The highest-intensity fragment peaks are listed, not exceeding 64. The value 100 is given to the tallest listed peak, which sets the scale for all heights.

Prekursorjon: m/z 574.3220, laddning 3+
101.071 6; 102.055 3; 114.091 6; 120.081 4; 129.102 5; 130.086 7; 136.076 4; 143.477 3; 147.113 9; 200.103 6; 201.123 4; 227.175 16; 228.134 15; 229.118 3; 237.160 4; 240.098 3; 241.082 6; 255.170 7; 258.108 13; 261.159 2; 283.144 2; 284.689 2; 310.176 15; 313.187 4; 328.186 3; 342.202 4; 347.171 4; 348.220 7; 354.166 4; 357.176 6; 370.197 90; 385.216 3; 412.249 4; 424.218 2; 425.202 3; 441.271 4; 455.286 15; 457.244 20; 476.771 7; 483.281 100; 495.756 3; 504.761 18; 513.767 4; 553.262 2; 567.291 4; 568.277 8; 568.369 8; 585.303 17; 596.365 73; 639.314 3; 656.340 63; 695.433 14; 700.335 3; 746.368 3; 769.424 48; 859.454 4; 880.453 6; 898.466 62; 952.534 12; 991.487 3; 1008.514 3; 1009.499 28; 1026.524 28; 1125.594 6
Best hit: (+42.01)-VIDLIVQELAQFYK
Reliability: 85%
Lower-ranked matches: another sequence or form (prob. 15%)
Modified residues: acetylation on the N-terminus
Mass error: -0.3 ppm
Intensity explained: 93%
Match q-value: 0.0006
Protein match: Condensin complex subunit capg-1 (capg-1, G5EFJ4)
Location: 612-625
Organism: Caenorhabditis elegans
Assigned peaks: 147.113 is y1, 310.176 is y2, 457.244 is y3, 585.303 is y4, 656.340 is y5, 769.424 is y6, 385.216 is y6++, 898.466 is y7, 1026.524 is y8, 513.767 is y8++, 1125.594 is y9, 255.170 is b2, 370.197 is b3, 483.281 is b4, 596.365 is b5, 695.433 is b6, 952.534 is b8, 129.102 is y1-H2O, 130.086 is y1-NH3, 567.291 is y4-H2O, 568.277 is y4-NH3, 639.314 is y5-NH3, 880.453 is y7-H2O, 1008.514 is y8-H2O, 1009.499 is y8-NH3, 504.761 is y8-H2O++, 237.160 is b2-H2O, 114.091 is a1, 227.175 is a2, 342.202 is a3, 455.286 is a4, 568.369 is a5, 200.103 is internal AQ, 201.123 is internal ID-CO, 228.134 is internal VQ, 229.118 is internal ID, 240.098 is internal QE-H2O, 258.108 is internal QE, 313.187 is internal LAQ, 347.171 is internal AQF, 357.176 is internal VQE, 441.271 is internal DLIV, 101.071 is imm. Q, 102.055 is imm. E, 120.081 is imm. F, 136.076 is imm. Y

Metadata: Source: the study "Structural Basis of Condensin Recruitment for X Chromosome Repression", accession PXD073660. In terms of species, the sample is from Caenorhabditis elegans. Sample conditions: treatment: BS3 cross-linking; dose: 0.5 mM BS3; extract: in-gel trypsin digest of cross-linked bands. Protein digestion was performed with trypsin. Source instrument: Orbitrap Ascend.